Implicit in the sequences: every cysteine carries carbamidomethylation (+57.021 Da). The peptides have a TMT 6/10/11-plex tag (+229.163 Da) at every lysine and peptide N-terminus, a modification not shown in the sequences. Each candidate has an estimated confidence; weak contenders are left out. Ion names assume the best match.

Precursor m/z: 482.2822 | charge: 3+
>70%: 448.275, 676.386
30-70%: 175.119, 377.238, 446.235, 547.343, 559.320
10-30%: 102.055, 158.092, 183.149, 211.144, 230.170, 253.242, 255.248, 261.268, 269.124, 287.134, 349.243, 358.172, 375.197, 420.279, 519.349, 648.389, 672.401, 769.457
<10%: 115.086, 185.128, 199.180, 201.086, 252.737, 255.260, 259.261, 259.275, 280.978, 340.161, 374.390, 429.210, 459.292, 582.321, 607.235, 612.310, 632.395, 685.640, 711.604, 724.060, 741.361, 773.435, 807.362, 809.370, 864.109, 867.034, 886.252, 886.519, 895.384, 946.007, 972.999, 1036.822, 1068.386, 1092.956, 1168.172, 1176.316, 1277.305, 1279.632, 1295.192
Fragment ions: 175.119: y1, 375.197: y3, 446.235: y4, 559.320: y5, 672.401: y6, 769.457: y7, 377.238: b1, 448.275: b2, 547.343: b3, 676.386: b4, 773.435: b5, 886.519: b6, 158.092: y1-NH3, 287.134: y2-NH3, 358.172: y3-NH3, 429.210: y4-NH3, 349.243: a1, 420.279: a2, 519.349: a3, 648.389: a4, 183.149: PL-CO internal, 185.128: IA internal, 201.086: AE internal, 211.144: PL internal, 102.055: immonium E, 230.170: whole tag
Peptide matches:
1. FAVEPLIAAER (near certain, 99%)
Molecular formula: C64[13C]4H110N15[15N]O18 | Monoisotopic mass: 1443.8289 Da | Intensity explained: 76% | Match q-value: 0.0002 | Stretches of unproven order: A9-E10

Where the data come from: Species sampled: Mytilus galloprovincialis. The sample: material: oocytes; multiplexed conditions: seawater control, DMSO 1.5 M, ethylene glycol 1.5 M, each cryoprotectant with flash freezing or monitored slow freezing; fraction: 5. The digestion used trypsin. The peptides were measured on LTQ Orbitrap Elite.